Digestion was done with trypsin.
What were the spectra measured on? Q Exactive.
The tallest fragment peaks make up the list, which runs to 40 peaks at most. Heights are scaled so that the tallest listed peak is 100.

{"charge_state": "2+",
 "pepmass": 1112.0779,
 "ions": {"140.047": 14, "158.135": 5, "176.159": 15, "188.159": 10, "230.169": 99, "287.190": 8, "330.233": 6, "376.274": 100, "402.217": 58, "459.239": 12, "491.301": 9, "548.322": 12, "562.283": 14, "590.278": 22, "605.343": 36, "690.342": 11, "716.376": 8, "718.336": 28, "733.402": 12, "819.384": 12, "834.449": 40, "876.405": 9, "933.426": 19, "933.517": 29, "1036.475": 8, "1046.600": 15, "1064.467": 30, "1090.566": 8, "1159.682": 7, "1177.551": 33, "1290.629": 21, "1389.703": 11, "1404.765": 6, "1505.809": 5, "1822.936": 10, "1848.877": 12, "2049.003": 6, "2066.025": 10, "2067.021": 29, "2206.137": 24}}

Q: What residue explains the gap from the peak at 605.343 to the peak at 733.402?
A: The distance between the peaks is 128.059, which fits the residue mass of glutamine (Q), 128.059.

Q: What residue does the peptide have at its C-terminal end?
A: Lysine (K).

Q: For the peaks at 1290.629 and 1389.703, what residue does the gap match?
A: Difference 99.074, in line with valine (V) (residue mass 99.068).

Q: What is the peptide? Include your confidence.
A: [TMT6plex]-GDGMQTGGMLIVTQGGDK[TMT6plex]
Certainty: almost certain
Other candidates: none found

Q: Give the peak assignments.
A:
376.274 → y1
491.301 → y2
548.322 → y3
605.343 → y4
733.402 → y5
834.449 → y6
933.517 → y7
1046.600 → y8
1159.682 → y9
1404.765 → y12
1505.809 → y13
287.190 → b1
402.217 → b2
459.239 → b3
590.278 → b4
718.336 → b5
819.384 → b6
876.405 → b7
933.426 → b8
1064.467 → b9
1177.551 → b10
1290.629 → b11
1389.703 → b12
716.376 → y5-NH3
562.283 → a4
690.342 → a5
1036.475 → a9
230.169 → intact tag

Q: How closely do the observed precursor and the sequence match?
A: Compared with the calculated m/z (1112.0793), the error amounts to -1.3 ppm.